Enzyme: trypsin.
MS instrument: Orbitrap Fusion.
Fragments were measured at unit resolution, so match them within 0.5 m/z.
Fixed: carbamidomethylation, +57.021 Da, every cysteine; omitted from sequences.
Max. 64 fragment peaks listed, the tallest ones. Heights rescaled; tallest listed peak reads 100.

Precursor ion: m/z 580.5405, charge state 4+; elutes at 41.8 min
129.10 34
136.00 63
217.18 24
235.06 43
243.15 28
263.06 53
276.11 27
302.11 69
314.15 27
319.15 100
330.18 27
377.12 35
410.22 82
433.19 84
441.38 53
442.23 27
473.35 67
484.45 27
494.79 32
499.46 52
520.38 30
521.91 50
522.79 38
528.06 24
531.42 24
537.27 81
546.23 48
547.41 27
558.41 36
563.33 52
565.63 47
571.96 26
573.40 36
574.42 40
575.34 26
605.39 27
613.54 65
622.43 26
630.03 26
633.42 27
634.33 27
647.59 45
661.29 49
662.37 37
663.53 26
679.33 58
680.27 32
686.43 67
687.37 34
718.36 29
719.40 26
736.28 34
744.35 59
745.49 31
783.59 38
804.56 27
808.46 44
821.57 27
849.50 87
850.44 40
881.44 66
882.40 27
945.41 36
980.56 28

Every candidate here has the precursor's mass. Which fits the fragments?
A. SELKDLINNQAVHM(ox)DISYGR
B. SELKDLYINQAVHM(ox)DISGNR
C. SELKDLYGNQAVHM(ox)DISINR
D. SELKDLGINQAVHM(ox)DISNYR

The answer is B.

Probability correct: 0.99
Fragment ions:
433.19  y4
546.23  y5
661.29  y6
808.46  y7
945.41  y8
558.41  y10 2+
622.43  y11 2+
679.33  y12 2+
736.28  y13 2+
217.18  b2
330.18  b3
573.40  b5
686.43  b6
849.50  b7
302.11  a3
136.00  Y immonium
687.37  b6 iso1
850.44  b7 iso1